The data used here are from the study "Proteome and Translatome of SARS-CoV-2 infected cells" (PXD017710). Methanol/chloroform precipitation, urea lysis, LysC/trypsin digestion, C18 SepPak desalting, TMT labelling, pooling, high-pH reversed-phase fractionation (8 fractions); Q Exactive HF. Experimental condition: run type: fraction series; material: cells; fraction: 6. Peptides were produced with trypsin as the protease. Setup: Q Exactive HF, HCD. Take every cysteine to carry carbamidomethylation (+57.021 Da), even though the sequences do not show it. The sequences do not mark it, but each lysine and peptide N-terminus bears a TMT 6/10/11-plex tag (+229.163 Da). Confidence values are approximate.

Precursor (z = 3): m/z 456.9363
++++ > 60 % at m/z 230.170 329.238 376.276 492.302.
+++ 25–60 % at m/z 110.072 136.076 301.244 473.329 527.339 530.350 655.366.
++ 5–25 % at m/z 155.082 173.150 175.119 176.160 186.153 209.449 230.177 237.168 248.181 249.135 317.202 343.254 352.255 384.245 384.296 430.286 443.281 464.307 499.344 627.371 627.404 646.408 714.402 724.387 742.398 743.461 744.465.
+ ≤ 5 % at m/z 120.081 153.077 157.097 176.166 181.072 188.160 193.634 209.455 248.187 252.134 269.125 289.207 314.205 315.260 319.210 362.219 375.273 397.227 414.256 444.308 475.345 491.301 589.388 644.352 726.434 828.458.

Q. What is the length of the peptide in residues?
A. It has 8 residues.

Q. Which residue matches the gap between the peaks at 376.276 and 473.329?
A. Observed difference: 97.053. Matching residue: proline (P). Residue mass: 97.053.

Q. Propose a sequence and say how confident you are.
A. VYYSPGPK (prob. 99%)

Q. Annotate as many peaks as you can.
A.
376.276: y1
473.329: y2
237.168: y2++
530.350: y3
627.404: y4
314.205: y4++
329.238: b1
492.302: b2
655.366: b3
742.398: b4
724.387: b4-H2O
301.244: a1
464.307: a2
627.371: a3
714.402: a4
155.082: int PG
252.134: int PGP
136.076: imm Y
230.170: cleaved tag

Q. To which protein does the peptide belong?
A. Protein SCO1 homolog, mitochondrial (SCO1, O75880), residues 243 to 250.

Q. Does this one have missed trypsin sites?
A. No site was missed.

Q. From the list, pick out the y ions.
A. y1, y2, y3 and y4.

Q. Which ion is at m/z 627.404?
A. Peak m/z 627.404 -> y4: the last 4 residues (PGPK), charge 1+.